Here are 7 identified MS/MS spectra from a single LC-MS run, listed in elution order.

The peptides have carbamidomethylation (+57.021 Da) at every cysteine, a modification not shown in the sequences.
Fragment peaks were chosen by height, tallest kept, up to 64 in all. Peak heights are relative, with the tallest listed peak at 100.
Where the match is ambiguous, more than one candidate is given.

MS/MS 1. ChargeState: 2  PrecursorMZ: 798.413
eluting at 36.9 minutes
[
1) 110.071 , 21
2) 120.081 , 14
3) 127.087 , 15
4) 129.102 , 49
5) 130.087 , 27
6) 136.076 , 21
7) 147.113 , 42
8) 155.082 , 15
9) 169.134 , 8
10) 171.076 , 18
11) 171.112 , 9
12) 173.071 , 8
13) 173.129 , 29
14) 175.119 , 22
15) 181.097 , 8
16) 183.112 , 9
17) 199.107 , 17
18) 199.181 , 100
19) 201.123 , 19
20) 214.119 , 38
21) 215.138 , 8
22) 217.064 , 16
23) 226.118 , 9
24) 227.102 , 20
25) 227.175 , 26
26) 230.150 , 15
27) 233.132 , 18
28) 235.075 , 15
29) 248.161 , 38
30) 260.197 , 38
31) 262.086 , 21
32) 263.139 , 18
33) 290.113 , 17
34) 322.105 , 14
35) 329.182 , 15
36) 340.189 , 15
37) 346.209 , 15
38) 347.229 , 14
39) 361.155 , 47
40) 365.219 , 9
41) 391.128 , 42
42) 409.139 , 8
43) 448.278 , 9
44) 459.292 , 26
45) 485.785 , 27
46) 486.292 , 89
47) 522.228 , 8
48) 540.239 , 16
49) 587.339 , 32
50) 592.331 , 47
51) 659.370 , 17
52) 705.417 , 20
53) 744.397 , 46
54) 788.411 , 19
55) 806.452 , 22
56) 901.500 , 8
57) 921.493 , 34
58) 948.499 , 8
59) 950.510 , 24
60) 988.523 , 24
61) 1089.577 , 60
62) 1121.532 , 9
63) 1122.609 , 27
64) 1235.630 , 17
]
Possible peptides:
1. VNM[Oxidation]ITASYITPELK (prob. 0.99)
Explained peaks: 129.102 y1-H2O; 130.087 y1-NH3; 136.076 imm. Y; 147.113 y1; 214.119 b2; 260.197 y2; 340.189 PEL internal; 361.155 b3; 486.292 y4; 587.339 y5; 950.510 y8; 1122.609 y10
Apparently also in the isolation window: SSM[Oxidation]SVTSLEAELQAK/2 at m/z 798.90, with 322.105 b3; 346.209 y3; 409.139 b4; 459.292 y4; 659.370 y6; 788.411 y7; 901.500 y8; 1089.577 y10

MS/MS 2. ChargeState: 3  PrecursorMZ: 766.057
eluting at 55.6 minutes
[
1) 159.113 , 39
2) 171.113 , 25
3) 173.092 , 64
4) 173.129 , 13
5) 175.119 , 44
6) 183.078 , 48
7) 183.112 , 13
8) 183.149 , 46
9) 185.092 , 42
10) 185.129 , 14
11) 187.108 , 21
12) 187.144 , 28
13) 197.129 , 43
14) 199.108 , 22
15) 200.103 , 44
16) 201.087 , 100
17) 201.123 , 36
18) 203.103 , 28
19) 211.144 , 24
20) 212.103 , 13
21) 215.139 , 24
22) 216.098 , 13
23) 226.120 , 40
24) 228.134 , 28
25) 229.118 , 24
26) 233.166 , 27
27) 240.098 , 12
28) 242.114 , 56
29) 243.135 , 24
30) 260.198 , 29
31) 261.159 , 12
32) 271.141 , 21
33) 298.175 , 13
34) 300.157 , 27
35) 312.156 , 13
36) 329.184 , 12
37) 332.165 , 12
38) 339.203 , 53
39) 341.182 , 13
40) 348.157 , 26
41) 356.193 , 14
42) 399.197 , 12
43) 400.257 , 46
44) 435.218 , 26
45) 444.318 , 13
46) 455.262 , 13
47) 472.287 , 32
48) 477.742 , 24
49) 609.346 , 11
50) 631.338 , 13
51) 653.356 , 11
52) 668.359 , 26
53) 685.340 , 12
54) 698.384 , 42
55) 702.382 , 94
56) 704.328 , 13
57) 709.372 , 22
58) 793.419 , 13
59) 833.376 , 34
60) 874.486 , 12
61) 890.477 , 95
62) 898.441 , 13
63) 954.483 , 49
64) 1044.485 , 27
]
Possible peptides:
1. AQAQPIQLTDLYPGM[Oxidation]TYTLR (prob. 0.90)
Explained peaks: 175.119 y1; 183.078 b2-NH3; 200.103 b2; 271.141 b3; 399.197 b4; 477.742 y8 2+; 609.346 b6; 653.356 y5; 793.419 y7-CH4SO; 890.477 y8-CH4SO; 954.483 y8

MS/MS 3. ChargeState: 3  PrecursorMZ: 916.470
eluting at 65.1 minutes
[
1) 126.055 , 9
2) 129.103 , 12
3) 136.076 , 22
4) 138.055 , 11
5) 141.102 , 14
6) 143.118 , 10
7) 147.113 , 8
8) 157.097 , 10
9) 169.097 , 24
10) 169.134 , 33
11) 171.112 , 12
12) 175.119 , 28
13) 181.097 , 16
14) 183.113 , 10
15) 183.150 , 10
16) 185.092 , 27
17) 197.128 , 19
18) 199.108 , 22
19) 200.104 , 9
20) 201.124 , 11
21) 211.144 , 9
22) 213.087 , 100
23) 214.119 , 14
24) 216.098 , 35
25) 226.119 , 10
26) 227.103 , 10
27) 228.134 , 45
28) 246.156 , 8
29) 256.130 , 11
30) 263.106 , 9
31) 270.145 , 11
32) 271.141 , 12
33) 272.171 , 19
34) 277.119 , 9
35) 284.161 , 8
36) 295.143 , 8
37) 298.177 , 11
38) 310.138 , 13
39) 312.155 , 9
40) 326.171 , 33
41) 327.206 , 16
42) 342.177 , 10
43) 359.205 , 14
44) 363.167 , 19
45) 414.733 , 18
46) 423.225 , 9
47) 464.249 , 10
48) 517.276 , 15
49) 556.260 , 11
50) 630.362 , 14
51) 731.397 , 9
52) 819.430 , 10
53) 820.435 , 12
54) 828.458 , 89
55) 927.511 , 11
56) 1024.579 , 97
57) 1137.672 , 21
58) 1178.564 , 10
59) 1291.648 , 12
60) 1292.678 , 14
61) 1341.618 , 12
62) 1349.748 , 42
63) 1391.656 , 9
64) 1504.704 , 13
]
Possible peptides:
1. SQFFEQGSSDSVVPDLPVPTLSAPSR (prob. 0.90)
Explained peaks: 175.119 y1; 216.098 b2; 256.130 SAP internal; 298.177 VPT internal; 312.155 VPD internal; 326.171 PDL internal; 342.177 y3-NH3; 359.205 y3; 363.167 b3; 414.733 y8 2+; 423.225 PDLP internal; 517.276 y5; 630.362 y6; 828.458 y8; 1024.579 y10; 1137.672 y11; 1349.748 y13

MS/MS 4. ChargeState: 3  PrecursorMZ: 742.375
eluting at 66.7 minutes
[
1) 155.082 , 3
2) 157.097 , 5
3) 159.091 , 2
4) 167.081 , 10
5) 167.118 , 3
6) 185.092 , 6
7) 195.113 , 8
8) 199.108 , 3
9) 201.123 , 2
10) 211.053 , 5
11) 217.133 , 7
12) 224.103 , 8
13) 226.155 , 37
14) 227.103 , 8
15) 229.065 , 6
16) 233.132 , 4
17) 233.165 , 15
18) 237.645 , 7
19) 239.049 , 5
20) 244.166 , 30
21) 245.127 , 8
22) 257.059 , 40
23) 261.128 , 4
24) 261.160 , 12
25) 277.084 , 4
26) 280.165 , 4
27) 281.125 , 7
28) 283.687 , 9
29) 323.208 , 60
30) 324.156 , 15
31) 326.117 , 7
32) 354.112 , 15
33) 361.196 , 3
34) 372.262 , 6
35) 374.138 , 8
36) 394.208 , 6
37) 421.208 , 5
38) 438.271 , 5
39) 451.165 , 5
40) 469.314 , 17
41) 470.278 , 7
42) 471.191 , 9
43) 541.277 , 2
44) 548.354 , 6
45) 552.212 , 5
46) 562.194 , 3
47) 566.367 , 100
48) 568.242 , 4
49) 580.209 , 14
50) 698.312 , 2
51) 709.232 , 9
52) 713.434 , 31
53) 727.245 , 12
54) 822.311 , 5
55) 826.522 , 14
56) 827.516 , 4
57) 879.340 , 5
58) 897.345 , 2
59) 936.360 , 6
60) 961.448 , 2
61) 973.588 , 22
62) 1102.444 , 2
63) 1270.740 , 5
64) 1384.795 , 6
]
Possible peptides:
1. CPPPEM[Oxidation]LGGPSIFIFPPKPK (prob. 0.90)
Explained peaks: 226.155 y2-H2O; 244.166 y2; 283.687 y5 2+; 323.208 PPK internal; 324.156 PPE internal; 372.262 y3; 374.138 PEM[Oxidation] internal; 421.208 PPPE internal; 469.314 y4; 470.278 FPPK internal; 471.191 PPEM[Oxidation] internal; 566.367 y5; 568.242 PPPEM[Oxidation] internal; 713.434 y6; 826.522 y7; 973.588 y8; 1384.795 y13

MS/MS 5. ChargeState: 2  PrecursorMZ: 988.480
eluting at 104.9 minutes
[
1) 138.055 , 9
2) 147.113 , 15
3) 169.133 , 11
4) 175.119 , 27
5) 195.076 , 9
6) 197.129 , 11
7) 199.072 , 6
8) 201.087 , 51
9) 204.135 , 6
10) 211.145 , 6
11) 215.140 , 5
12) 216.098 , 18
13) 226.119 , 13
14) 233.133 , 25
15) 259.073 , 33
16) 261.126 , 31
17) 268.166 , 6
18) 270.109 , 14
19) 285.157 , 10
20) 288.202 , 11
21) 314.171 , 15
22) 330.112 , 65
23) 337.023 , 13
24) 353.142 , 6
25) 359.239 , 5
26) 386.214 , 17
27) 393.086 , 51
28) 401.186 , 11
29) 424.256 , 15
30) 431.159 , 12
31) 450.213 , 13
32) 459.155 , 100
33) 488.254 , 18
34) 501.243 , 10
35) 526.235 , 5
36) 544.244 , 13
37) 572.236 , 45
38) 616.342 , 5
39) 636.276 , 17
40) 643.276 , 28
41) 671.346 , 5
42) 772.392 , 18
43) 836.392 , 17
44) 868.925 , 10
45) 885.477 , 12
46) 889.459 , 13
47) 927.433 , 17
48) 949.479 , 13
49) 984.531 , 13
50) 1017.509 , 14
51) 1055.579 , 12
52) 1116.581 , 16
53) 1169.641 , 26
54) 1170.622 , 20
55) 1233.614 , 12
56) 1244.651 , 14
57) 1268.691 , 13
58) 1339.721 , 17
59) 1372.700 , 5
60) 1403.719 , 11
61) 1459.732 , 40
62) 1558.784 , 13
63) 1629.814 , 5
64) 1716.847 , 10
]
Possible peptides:
1. QMAEIAVNAVLTVADM[Oxidation]QR (prob. 0.90)
Explained peaks: 175.119 y1; 386.214 y3-CH4SO; 450.213 y3; 501.243 y4-CH4SO; 636.276 y5; 671.346 y6-CH4SO; 772.392 y7-CH4SO; 836.392 y7; 885.477 y8-CH4SO; 949.479 y8; 1055.579 y10-CH4SO; 1233.614 y11; 1268.691 y12-CH4SO; 1403.719 y13

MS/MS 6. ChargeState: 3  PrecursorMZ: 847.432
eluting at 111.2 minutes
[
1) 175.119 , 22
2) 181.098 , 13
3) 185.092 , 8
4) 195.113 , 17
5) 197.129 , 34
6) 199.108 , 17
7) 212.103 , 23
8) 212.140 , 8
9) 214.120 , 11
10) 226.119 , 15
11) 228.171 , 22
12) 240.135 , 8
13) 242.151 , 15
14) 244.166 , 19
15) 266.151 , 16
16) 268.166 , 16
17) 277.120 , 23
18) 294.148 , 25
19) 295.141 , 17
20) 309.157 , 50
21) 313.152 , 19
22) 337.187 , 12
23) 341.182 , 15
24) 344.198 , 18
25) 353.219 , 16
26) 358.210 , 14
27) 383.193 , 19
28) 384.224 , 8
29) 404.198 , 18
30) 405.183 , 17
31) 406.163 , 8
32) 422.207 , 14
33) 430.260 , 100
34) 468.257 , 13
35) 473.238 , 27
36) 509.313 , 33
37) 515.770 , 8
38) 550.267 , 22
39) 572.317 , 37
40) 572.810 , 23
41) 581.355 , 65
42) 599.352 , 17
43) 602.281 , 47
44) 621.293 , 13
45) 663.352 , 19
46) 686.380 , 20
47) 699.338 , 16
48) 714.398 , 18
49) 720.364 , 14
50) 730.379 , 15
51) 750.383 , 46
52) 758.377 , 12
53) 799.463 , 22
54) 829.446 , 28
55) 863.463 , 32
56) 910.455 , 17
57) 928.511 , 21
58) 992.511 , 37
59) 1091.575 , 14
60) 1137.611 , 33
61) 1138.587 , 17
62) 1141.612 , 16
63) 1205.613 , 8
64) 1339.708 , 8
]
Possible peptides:
1. VKPVFEEPPNPTNVELSLQQM[Oxidation]K (prob. 0.99)
Explained peaks: 228.171 b2; 277.120 y2-NH3; 294.148 y2; 295.141 NPT-H2O internal; 309.157 PPN internal; 313.152 NPT internal; 344.198 PVF internal; 358.210 y3-CH4SO; 404.198 y3-H2O; 405.183 y3-NH3; 406.163 FEE internal; 422.207 y3; 473.238 PVFE internal; 550.267 y4; 599.352 y5-CH4SO; 602.281 PVFEE internal; 663.352 y5; 686.380 y6-CH4SO; 699.338 PVFEEP internal; 750.383 y6; 799.463 y7-CH4SO; 829.446 b7; 863.463 y7; 928.511 y8-CH4SO; 992.511 y8; 1091.575 y9; 1205.613 y10

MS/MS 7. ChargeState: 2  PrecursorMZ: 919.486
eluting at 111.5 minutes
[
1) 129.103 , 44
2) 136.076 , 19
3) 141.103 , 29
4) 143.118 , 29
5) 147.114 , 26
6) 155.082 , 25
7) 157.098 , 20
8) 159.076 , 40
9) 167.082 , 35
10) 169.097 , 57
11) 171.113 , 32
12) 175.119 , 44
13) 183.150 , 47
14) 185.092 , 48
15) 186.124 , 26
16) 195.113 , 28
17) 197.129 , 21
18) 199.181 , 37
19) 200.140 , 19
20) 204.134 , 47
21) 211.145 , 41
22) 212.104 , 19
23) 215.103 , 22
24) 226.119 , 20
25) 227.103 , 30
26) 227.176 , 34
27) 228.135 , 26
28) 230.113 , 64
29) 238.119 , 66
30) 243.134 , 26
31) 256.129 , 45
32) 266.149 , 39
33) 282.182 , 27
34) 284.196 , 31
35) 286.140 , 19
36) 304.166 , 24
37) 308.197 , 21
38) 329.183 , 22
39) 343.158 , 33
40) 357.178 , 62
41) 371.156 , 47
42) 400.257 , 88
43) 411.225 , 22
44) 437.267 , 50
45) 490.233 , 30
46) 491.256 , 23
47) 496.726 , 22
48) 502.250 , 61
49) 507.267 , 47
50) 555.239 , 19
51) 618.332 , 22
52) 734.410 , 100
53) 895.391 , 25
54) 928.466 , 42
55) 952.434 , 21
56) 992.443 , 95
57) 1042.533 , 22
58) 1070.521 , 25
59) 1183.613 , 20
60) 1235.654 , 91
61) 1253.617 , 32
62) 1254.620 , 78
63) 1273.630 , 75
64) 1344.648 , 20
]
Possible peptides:
1. ADVGFLPPLPTLDPEEK (prob. 0.90)
Explained peaks: 129.103 y1-H2O; 147.114 y1; 159.076 a2; 286.140 b3; 343.158 b4; 490.233 b5; 502.250 y4; 618.332 y11 2+; 928.466 y8; 1235.654 y11

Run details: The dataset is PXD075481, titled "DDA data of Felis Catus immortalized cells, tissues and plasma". The sample was sourced from Felis catus. Tissue homogenized in 8 M urea, reduced (TCEP), alkylated (iodoacetamide), trypsin digested, C18 cleaned; nanoLC DDA on Q Exactive HF, mostly 4 h gradients, three replicate runs per tissue. Sample details: material: brain tissue; health: healthy. The digesting enzyme was trypsin. Precursors were fragmented using HCD; instrument: Q Exactive HF.